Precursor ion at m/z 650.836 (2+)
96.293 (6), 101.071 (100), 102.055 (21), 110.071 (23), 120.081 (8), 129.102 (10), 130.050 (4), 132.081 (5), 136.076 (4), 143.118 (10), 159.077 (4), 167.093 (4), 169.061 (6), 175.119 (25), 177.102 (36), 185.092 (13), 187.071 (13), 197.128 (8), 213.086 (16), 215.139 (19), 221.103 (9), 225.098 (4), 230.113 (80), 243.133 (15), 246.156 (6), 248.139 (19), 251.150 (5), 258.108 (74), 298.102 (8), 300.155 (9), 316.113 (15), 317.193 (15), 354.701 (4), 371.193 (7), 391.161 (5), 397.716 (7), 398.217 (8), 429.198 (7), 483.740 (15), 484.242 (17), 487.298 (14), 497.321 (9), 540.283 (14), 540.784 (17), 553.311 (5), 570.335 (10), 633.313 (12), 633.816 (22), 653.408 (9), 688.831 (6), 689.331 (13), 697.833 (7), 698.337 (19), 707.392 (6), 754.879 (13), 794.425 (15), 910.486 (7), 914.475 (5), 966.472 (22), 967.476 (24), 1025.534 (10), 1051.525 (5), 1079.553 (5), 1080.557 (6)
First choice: (cam)-FADEQGVPRPK, 35%
Precursor neutral mass: 1299.657 Da
Annotation:
497.321 y4+
653.408 y6+
1025.534 y9+
391.161 b3+
129.102 y1-H2O+
1079.553 y10-NH3+
540.283 y10-NH3++
177.102 a1+
248.139 a2+
101.071 imm Q
102.055 imm E
120.081 imm F
540.784 y10-NH3++ iso1
1080.557 y10-NH3+ iso1

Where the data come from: This one is from Escherichia coli. Protease: trypsin. Instrument = Q Exactive; fragmentation = HCD.